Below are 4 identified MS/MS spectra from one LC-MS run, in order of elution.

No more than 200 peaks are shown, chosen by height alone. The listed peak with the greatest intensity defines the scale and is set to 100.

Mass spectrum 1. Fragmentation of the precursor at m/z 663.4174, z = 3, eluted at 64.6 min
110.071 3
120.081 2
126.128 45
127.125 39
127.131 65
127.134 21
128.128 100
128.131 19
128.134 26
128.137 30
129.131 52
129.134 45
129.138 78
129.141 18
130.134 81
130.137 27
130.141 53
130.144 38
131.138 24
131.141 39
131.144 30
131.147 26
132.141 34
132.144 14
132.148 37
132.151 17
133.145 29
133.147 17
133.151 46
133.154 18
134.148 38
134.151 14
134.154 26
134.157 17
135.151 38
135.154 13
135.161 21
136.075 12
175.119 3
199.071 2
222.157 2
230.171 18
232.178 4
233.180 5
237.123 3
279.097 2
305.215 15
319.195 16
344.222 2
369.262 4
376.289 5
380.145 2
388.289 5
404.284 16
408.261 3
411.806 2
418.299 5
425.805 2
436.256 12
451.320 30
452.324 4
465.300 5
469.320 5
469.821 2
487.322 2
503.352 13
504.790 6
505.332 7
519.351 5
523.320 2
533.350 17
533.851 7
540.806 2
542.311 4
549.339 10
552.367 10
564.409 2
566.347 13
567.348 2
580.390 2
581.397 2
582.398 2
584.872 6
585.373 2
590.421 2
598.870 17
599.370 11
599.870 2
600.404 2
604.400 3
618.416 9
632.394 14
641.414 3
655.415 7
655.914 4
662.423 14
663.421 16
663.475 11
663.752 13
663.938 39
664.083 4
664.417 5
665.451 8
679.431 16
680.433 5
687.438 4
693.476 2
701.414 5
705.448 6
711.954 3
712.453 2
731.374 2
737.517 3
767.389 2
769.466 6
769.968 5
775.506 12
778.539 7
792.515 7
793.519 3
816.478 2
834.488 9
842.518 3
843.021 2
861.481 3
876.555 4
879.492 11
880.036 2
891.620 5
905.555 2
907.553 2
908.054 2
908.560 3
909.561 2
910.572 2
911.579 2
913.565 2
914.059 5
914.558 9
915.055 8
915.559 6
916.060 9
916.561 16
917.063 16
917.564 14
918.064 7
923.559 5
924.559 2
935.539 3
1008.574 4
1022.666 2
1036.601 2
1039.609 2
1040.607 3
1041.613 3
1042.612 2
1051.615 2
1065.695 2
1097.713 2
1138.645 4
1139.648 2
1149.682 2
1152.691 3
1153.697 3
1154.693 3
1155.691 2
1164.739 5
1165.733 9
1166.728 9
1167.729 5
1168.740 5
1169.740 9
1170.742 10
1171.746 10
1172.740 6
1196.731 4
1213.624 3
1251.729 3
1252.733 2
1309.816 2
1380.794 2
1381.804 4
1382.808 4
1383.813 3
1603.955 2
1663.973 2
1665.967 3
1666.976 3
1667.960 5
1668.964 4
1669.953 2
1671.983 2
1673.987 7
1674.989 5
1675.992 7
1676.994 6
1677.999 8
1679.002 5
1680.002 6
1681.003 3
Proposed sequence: (tmtpro)-K(tmtpro)LSQMILDK(tmtpro) (0.99)
PTMs: a TMTpro tag on the N-terminus, a TMTpro tag on K1 and a TMTpro tag on K9 | Chemical formula: C71[13C]21H161N15[15N]6O23S | Mass error: -0.9 ppm | Observed mass: 1987.230 Da
Annotated peaks: 128.128: tag reporter; 130.134: tag reporter; 129.138: tag reporter; 127.131: tag reporter; 130.141: tag reporter; 129.131: tag reporter; 133.151: tag reporter; 126.128: tag reporter; 129.134: tag reporter; 131.141: tag reporter; 127.125: tag reporter; 134.148: tag reporter; 135.151: tag reporter; 130.144: tag reporter; 132.148: tag reporter; 132.141: tag reporter; 131.144: tag reporter; 451.320: y1; 128.137: tag reporter; 133.145: tag reporter; 130.137: tag reporter; 128.134: tag reporter; 131.147: tag reporter; 134.154: tag reporter; 131.138: tag reporter; 127.134: tag reporter; 135.161: tag reporter; 128.131: tag reporter; 133.154: tag reporter; 129.141: tag reporter; 598.870: b5++; 133.147: tag reporter; 132.151: tag reporter; 533.350: b4++; 134.157: tag reporter; 679.431: y3; 663.421: p+++; 305.215: intact tag; 134.151: tag reporter; 132.144: tag reporter; 663.752: p+++ iso1; 566.347: y2; 135.154: tag reporter; 599.370: b5++ iso1; 792.515: y4; 655.415: b6++; 533.851: b4++ iso1; 769.466: b8++; 664.417: p+++ iso3; 680.433: y3 iso1; 469.320: b3++; 923.559: y5; 1168.740: a5; 769.968: b8++ iso1; 655.914: b6++ iso1; 1138.645: y7; 1196.731: b5; 369.262: b1++; 664.083: p+++ iso2; 452.324: y1 iso1; 737.517: b1; 1251.729: y8; 793.519: y4 iso1; 711.954: b7++; 567.348: y2 iso1; 1065.695: b4; 1051.615: y6; 425.805: b2++; 1309.816: b6; 924.559: y5 iso1; 712.453: b7++ iso1; 1139.648: y7 iso1; 469.821: b3++ iso1; 1252.733: y8 iso1; 599.870: b5++ iso2

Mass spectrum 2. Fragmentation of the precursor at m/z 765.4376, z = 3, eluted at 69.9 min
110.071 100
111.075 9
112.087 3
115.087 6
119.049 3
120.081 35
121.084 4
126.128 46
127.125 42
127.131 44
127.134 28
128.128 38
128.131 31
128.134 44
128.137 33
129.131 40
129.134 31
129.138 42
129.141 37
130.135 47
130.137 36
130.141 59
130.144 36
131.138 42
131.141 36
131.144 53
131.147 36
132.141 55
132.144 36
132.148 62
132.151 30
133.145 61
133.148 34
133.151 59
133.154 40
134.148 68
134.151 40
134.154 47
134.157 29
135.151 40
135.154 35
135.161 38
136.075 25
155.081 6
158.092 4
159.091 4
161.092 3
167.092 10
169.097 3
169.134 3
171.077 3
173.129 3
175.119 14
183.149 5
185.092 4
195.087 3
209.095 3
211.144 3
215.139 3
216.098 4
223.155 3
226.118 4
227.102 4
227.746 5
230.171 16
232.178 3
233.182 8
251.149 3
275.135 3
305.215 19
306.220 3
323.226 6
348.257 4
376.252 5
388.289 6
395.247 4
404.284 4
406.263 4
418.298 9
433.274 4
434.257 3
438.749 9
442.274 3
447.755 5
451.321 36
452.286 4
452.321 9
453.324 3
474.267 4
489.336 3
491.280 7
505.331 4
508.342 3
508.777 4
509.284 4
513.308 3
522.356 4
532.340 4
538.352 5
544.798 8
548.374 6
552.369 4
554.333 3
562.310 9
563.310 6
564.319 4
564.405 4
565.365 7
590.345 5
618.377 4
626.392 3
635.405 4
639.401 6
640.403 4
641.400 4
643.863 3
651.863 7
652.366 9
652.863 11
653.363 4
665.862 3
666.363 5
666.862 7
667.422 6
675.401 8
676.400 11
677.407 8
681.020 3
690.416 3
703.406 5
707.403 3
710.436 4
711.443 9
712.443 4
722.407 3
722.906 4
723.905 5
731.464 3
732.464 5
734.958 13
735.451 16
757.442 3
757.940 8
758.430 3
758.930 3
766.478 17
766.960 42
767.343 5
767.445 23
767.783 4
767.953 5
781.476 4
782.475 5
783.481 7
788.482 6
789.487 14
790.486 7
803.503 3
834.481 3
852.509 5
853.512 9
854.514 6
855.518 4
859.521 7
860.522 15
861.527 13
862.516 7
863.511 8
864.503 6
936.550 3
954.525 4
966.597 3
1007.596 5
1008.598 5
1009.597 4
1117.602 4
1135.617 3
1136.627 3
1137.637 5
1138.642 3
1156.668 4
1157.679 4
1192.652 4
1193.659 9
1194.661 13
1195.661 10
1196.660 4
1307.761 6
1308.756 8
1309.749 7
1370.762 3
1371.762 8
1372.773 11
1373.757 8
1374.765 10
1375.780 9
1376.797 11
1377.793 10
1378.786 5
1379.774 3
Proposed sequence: (tmtpro)-QEILAFEGHLAAASTK(tmtpro) (0.99)
PTMs: a TMTpro tag on the N-terminus and a TMTpro tag on K16 | Chemical formula: C91[13C]14H170N22[15N]4O30 | Mass error: -0.8 ppm | Observed mass: 2293.291 Da
Annotated peaks: 110.071: imm(H); 134.148: tag reporter; 132.148: tag reporter; 133.145: tag reporter; 130.141: tag reporter; 133.151: tag reporter; 132.141: tag reporter; 131.144: tag reporter; 130.135: tag reporter; 134.154: tag reporter; 126.128: tag reporter; 128.134: tag reporter; 127.131: tag reporter; 127.125: tag reporter; 131.138: tag reporter; 129.138: tag reporter; 133.154: tag reporter; 129.131: tag reporter; 135.151: tag reporter; 134.151: tag reporter; 128.128: tag reporter; 135.161: tag reporter; 129.141: tag reporter; 132.144: tag reporter; 451.321: y1; 130.144: tag reporter; 130.137: tag reporter; 131.141: tag reporter; 131.147: tag reporter; 135.154: tag reporter; 120.081: imm(F); 133.148: tag reporter; 128.137: tag reporter; 129.134: tag reporter; 128.131: tag reporter; 132.151: tag reporter; 134.157: tag reporter; 127.134: tag reporter; 305.215: intact tag; 111.075: imm(H) iso1; 562.310: b2; 452.321: y1 iso1; 675.401: b3; 859.521: b5; 639.401: y3; 788.482: b4; 563.310: b2 iso1; 852.509: y6; 433.274: b1; 552.369: y2; 710.436: y4; 781.476: y5; 640.403: y3 iso1; 121.084: imm(F) iso1; 1192.652: b8; 453.324: y1 iso2; 306.220: intact tag iso1

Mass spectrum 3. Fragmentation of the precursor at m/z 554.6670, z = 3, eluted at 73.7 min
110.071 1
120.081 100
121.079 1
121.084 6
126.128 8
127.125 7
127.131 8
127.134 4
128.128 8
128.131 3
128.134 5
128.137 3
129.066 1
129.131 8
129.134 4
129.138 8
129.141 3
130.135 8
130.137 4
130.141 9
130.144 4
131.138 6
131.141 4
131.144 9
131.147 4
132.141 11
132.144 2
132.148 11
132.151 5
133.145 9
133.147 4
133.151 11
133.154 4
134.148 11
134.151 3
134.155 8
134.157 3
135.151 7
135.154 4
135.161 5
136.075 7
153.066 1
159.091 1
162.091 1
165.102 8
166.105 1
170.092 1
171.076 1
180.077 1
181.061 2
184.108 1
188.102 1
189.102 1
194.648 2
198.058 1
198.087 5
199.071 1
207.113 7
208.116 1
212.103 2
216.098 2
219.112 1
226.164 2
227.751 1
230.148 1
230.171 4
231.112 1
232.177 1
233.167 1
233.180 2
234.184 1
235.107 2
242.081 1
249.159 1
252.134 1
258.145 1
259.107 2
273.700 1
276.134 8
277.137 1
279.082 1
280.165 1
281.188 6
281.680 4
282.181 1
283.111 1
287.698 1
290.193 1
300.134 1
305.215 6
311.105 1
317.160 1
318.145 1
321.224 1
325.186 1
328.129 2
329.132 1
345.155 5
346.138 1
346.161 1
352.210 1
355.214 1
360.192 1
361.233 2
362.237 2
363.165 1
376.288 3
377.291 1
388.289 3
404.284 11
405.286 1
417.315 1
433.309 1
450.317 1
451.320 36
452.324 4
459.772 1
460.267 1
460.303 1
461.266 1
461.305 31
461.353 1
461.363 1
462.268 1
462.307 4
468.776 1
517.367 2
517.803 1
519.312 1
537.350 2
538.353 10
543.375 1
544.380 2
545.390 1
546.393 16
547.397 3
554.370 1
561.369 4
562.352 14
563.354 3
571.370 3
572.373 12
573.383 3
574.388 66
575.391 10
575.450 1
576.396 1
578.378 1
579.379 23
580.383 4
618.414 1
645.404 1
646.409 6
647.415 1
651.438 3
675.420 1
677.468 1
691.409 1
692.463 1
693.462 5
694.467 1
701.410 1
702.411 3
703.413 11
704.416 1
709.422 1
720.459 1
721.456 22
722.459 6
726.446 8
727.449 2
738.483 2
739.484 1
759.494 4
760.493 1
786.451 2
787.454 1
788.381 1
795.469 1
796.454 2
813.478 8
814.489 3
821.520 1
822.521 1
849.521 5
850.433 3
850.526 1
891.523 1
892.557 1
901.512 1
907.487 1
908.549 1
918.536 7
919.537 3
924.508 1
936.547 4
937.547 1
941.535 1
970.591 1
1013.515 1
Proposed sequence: (tmtpro)-VGIFQSFQK(tmtpro) (0.99)
PTMs: a TMTpro tag on the N-terminus and a TMTpro tag on K9 | Chemical formula: C66[13C]14H126N14[15N]4O19 | Mass error: -0.4 ppm | Observed mass: 1660.979 Da
Annotated peaks: 120.081: imm(F); 574.388: b3; 451.320: y1; 461.305: b2; 579.379: y2; 721.456: b4; 546.393: a3; 562.352: y2-NH3; 404.284: b1; 134.148: tag reporter; 132.148: tag reporter; 133.151: tag reporter; 132.141: tag reporter; 575.391: b3 iso1; 133.145: tag reporter; 131.144: tag reporter; 130.141: tag reporter; 130.135: tag reporter; 134.155: tag reporter; 127.131: tag reporter; 276.134: int FQ; 129.131: tag reporter; 128.128: tag reporter; 726.446: y3; 126.128: tag reporter; 129.138: tag reporter; 813.478: y4; 127.125: tag reporter; 918.536: b6-H2O; 207.113: int SF-CO; 135.151: tag reporter; 121.084: imm(F) iso1; 131.138: tag reporter; 305.215: intact tag; 722.459: b4 iso1; 693.462: a4; 849.521: b5; 198.087: int QS-H2O; 135.161: tag reporter; 345.155: int FQS-H2O; 132.151: tag reporter; 128.134: tag reporter; 133.147: tag reporter; 129.134: tag reporter; 561.369: y2-H2O; 133.154: tag reporter; 135.154: tag reporter; 130.144: tag reporter; 127.134: tag reporter; 281.680: y2-NH3++; 580.383: y2 iso1; 130.137: tag reporter; 131.141: tag reporter; 452.324: y1 iso1; 936.547: b6; 131.147: tag reporter; 134.151: tag reporter; 134.157: tag reporter; 128.137: tag reporter; 376.288: a1; 128.131: tag reporter; 547.397: a3 iso1; 919.537: b6-H2O iso1; 814.489: y4 iso1; 563.354: y2-NH3 iso1; 129.141: tag reporter; 132.144: tag reporter; 226.164: y1++; 216.098: int QS; 727.449: y3 iso1; 235.107: int SF; 796.454: y4-NH3; 924.508: y5-NH3; 405.286: b1 iso1; 821.520: a5; 908.549: a6; 850.526: b5 iso1; 363.165: int FQS; 937.547: b6 iso1; 290.193: y2++; 277.137: int FQ iso1; 795.469: y4-H2O; 694.467: a4 iso1; 709.422: y3-NH3; 208.116: int SF-CO iso1; 282.181: y2-NH3++ iso1; 188.102: int QS-CO; 355.214: y3-NH3++; 346.161: int FQS-H2O iso1; 576.396: b3 iso2; 822.521: a5 iso1; 377.291: a1 iso1; 941.535: y5; 433.309: a2

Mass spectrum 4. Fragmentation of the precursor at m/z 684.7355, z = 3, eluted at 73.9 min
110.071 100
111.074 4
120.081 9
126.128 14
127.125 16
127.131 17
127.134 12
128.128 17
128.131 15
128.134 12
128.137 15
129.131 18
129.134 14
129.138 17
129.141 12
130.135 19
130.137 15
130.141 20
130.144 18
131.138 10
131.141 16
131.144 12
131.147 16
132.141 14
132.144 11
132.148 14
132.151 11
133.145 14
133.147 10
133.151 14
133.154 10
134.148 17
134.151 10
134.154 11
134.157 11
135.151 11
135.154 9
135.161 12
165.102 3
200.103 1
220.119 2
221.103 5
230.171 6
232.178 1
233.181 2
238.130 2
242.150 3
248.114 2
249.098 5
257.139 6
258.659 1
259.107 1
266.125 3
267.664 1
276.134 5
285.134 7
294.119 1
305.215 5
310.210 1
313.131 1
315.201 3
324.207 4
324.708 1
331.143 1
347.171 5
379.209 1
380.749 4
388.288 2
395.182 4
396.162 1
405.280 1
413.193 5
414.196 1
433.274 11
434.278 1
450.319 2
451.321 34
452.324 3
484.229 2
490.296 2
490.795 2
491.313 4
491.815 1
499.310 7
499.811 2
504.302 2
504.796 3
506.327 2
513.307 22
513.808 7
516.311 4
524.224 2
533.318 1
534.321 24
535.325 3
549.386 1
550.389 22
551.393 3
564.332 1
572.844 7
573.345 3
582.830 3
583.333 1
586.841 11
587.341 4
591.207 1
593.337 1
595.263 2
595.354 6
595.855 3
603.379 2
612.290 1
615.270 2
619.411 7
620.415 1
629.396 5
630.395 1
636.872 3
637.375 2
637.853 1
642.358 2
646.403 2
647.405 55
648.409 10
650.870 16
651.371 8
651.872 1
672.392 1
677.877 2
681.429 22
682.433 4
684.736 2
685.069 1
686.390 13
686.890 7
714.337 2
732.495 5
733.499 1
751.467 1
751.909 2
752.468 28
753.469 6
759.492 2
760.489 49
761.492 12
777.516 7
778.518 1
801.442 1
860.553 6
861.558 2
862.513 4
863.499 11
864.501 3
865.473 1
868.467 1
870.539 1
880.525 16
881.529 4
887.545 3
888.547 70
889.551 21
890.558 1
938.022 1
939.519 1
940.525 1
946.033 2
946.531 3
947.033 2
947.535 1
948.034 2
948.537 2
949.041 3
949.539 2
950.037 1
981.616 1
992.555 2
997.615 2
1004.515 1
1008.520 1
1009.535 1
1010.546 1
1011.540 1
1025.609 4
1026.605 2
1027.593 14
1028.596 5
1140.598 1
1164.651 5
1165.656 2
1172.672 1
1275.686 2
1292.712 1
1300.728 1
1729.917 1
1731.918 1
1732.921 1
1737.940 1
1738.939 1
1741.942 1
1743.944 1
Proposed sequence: (tmtpro)-QTLIQHFQAMVK(tmtpro) (0.99)
PTMs: a TMTpro tag on the N-terminus and a TMTpro tag on K12 | Chemical formula: C81[13C]14H156N20[15N]4O23S | Mass error: -0.0 ppm | Observed mass: 2051.185 Da
Annotated peaks: 110.071: imm(H); 888.547: b5; 647.405: b3; 760.489: b4; 451.321: y1; 752.468: y4; 534.321: b2; 681.429: y3; 550.389: y2; 513.307: b6++; 889.551: b5 iso1; 130.141: tag reporter; 130.135: tag reporter; 129.131: tag reporter; 130.144: tag reporter; 129.138: tag reporter; 134.148: tag reporter; 128.128: tag reporter; 127.131: tag reporter; 131.147: tag reporter; 650.870: b8++; 880.525: y5; 131.141: tag reporter; 127.125: tag reporter; 128.137: tag reporter; 130.137: tag reporter; 128.131: tag reporter; 129.134: tag reporter; 126.128: tag reporter; 133.151: tag reporter; 132.141: tag reporter; 132.148: tag reporter; 133.145: tag reporter; 1027.593: y6; 686.390: b9++; 127.134: tag reporter; 128.134: tag reporter; 131.144: tag reporter; 761.492: b4 iso1; 129.141: tag reporter; 135.161: tag reporter; 433.274: b1; 132.144: tag reporter; 863.499: y5-NH3; 135.151: tag reporter; 132.151: tag reporter; 134.154: tag reporter; 586.841: b7++; 134.157: tag reporter; 648.409: b3 iso1; 131.138: tag reporter; 133.147: tag reporter; 133.154: tag reporter; 134.151: tag reporter; 120.081: imm(F); 135.154: tag reporter; 651.371: b8++ iso1; 513.808: b6++ iso1; 285.134: int HF; 619.411: a3; 686.890: b9++ iso1; 753.469: y4 iso1; 860.553: a5; 257.139: int HF-CO; 413.193: int QHF; 1028.596: y6 iso1; 1164.651: y7; 732.495: a4; 305.215: intact tag; 629.396: b3-H2O; 276.134: int FQ; 347.171: int FQA; 1025.609: b6; 587.341: b7++ iso1; 682.433: y3 iso1; 881.529: y5 iso1; 516.311: b2-H2O; 111.074: imm(H) iso1; 551.393: y2 iso1; 452.324: y1 iso1; 535.325: b2 iso1; 582.830: y7++; 242.150: int IQ; 864.501: y5-NH3 iso1; 266.125: int QH; 504.796: b6-NH3++; 751.909: b10++; 484.229: int HFQA; 684.736: p+++; 504.302: b6-H2O++; 1165.656: y7 iso1; 1026.605: p++; 677.877: b9-NH3++; 997.615: a6; 1275.686: y8-NH3; 642.358: b8-NH3++; 861.558: a5 iso1; 238.130: int QH-CO; 506.327: a2; 405.280: a1; 331.143: int QAM; 379.209: int IQH; 200.103: int QA; 890.558: b5 iso2; 583.333: y7++ iso1; 685.069: p+++ iso1; 1292.712: y8; 620.415: a3 iso1; 630.395: b3-H2O iso1; 1172.672: b7; 733.499: a4 iso1; 1300.728: b8; 651.872: b8++ iso2; 801.442: b11++; 434.278: b1 iso1; 870.539: b5-H2O; 414.196: int QHF iso1

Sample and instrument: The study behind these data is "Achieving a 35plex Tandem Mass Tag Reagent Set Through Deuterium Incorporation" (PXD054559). The origin of the sample is Homo sapiens. The study extends TMTpro isobaric tagging to a 35-plex set by adding deuterium-containing reporter variants, normalising non-deuterated and deuterated channels as separate sub-plexes joined by a bridge channel. The approach was applied to compare protein expression between human cell lines and to a cysteine chemoproteomics experiment for compounds binding Pin1 cysteine-113. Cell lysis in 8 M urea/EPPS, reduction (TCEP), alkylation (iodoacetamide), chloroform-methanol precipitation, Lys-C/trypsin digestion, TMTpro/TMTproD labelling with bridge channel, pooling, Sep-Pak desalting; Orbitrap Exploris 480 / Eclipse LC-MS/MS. Sample details: material: cells. Peptides were produced with trypsin as the protease. Fragmented by HCD.